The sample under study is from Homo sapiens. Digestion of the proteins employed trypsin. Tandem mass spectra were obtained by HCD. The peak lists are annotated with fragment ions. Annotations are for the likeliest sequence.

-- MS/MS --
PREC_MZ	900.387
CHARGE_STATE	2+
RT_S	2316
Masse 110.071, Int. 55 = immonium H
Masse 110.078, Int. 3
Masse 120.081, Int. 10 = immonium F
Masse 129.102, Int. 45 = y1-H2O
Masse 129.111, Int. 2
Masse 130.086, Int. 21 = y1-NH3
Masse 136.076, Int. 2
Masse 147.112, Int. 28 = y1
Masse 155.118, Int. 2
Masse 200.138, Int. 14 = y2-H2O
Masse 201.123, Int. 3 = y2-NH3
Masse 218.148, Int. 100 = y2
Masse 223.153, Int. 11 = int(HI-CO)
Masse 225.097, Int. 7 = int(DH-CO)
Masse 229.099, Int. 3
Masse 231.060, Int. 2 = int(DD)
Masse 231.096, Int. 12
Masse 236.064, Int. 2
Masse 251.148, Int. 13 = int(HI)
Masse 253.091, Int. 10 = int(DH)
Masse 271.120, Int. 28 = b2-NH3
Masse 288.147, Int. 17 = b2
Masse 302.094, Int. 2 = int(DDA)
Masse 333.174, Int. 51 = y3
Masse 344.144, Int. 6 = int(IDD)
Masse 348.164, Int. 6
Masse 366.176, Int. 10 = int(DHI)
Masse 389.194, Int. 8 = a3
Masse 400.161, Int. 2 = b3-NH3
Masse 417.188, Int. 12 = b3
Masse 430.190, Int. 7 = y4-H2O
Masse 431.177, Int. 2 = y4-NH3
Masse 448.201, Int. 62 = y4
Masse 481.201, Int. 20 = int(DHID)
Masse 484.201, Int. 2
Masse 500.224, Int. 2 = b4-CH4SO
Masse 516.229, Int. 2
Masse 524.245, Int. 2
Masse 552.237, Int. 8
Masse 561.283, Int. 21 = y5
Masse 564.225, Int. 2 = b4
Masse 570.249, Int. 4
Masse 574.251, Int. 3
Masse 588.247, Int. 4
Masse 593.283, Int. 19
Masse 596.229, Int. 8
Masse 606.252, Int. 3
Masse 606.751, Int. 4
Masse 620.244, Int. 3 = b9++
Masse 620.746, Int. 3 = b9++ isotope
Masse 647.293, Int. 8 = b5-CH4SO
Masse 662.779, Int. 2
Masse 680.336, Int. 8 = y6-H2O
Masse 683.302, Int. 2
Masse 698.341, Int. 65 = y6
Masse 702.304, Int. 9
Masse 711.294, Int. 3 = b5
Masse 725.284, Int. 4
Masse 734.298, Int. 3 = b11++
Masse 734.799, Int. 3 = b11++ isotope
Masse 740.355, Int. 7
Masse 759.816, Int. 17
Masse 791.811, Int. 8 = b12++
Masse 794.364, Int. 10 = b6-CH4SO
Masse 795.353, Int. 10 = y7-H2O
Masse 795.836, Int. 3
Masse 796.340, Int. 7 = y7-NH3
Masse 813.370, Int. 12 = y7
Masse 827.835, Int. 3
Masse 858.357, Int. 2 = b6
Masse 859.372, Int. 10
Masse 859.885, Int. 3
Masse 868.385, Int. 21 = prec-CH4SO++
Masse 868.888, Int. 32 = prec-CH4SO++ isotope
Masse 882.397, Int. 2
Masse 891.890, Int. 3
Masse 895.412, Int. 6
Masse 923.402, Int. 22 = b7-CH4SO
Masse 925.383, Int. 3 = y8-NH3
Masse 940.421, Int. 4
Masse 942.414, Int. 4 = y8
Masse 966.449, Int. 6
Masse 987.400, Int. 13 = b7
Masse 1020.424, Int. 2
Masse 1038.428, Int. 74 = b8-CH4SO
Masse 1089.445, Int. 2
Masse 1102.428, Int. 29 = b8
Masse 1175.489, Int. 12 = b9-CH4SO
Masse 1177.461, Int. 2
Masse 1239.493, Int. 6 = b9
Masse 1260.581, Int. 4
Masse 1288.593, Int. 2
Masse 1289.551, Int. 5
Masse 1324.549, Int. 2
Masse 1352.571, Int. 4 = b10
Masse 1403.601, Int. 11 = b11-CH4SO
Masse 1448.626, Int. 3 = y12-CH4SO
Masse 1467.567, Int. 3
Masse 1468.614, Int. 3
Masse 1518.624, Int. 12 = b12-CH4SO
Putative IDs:
#1 MREM(ox)FFEDHIDDAK, 0.99
Monoisotopic mass: 1798.7655 Da
Cleavages seen: 12 of 13
Organism: Homo sapiens
Precursor neutral mass: 1798.759 Da